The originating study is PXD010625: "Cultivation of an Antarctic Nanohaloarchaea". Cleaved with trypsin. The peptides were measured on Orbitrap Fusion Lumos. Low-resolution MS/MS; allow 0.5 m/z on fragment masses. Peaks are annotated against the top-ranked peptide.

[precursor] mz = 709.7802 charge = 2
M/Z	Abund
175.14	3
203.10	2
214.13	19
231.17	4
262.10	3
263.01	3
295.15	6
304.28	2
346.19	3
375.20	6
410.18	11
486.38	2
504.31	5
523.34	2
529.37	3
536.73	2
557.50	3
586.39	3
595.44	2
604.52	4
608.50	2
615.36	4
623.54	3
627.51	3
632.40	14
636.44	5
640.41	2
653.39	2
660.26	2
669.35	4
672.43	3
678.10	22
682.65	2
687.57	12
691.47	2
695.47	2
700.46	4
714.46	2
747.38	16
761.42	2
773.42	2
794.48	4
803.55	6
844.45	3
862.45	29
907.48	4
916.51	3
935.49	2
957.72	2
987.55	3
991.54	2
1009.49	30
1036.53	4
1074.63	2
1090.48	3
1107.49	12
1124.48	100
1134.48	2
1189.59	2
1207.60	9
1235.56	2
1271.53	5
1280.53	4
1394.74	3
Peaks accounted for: y1 = 175.14, y2 = 304.28, y3 = 375.20, y4 = 504.31, y5 = 632.40, y6 = 747.38, y7 = 862.45, y8 = 1009.49, y9 = 1124.48, y10 = 1271.53, y10^2 = 636.44, b2 = 295.15, b3 = 410.18, b5 = 672.43, y5-NH3 = 615.36, y7-H2O = 844.45, y8-H2O = 991.54, y9-NH3 = 1107.49, a4 = 529.37
Possible identities:
1) FM(ox)DFDDQEAER (confidence 99%)
Modifications: oxidation on M2
Elemental formula: C59H83N15O24S
Error: +0.2 ppm
Share of listed intensity explained: 59%
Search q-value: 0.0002
Neutral mass: 1417.546 Da